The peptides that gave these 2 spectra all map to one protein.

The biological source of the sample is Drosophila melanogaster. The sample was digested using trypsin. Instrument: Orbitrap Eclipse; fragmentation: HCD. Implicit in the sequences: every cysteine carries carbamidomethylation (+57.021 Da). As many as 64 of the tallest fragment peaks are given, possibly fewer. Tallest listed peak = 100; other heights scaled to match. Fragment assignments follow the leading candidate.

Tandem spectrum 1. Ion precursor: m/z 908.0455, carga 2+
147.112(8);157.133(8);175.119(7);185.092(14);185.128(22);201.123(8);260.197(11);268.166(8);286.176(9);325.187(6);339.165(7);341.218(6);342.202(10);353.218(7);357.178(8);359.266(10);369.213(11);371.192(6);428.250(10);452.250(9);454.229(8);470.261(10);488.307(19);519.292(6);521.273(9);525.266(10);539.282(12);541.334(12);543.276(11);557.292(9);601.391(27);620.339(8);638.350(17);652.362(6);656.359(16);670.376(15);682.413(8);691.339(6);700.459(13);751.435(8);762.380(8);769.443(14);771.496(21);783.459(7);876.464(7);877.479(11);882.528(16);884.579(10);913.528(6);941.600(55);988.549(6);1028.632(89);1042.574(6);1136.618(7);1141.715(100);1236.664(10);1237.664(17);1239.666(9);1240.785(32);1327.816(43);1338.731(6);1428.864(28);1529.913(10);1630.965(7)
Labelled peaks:
  147.112 y1
  260.197 y2
  359.266 y3
  488.307 y4
  601.391 y5
  700.459 y6
  771.496 y7
  884.579 y8
  941.600 y9
  1028.632 y10
  1141.715 y11
  1240.785 y12
  1327.816 y13
  1428.864 y14
  1529.913 y15
  1630.965 y16
  185.128 b2
  286.176 b3
  268.166 b3-H2O
  369.213 b4-H2O
  470.261 b5-H2O
  557.292 b6-H2O
  656.359 b7-H2O
  769.443 b8-H2O
  157.133 a2
  201.123 internal LS
  341.218 internal GLAV
  342.202 internal VLE
Best candidate: IATTTSVLSGLAVLEVIK 0.99

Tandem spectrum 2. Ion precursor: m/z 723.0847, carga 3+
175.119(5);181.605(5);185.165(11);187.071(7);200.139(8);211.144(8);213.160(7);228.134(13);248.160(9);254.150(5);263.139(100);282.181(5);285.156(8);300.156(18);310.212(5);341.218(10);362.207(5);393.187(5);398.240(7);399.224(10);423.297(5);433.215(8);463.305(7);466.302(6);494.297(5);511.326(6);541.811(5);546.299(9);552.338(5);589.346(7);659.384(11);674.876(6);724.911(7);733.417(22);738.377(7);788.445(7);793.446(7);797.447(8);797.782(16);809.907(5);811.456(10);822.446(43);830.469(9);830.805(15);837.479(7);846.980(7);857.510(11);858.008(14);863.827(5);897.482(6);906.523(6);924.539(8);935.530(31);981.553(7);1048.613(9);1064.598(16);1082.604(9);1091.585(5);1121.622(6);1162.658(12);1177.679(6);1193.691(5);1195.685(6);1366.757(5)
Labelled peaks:
  263.139 y2
  362.207 y3
  211.144 b2
  423.297 b4
  552.338 b5
  811.456 b8
  924.539 b9
  981.553 b10
  1082.604 b11
  1195.685 b12
  1366.757 b14
  793.446 b8-H2O
  906.523 b9-H2O
  1064.598 b11-H2O
  1177.679 b12-H2O
  285.156 internal LGN
  310.212 internal PLV
  341.218 internal QVI
Best candidate: IPLVETGTLGTLGNVQVIVPF 0.99

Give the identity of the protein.
E1 ubiquitin-activating enzyme (Uba1, Q8T0L3).

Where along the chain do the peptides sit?
IPLVETGTLGTLGNVQVIVPF (728-748), IATTTSVLSGLAVLEVIK (1033-1050).

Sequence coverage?
A total of 39 of 1191 residues (3%).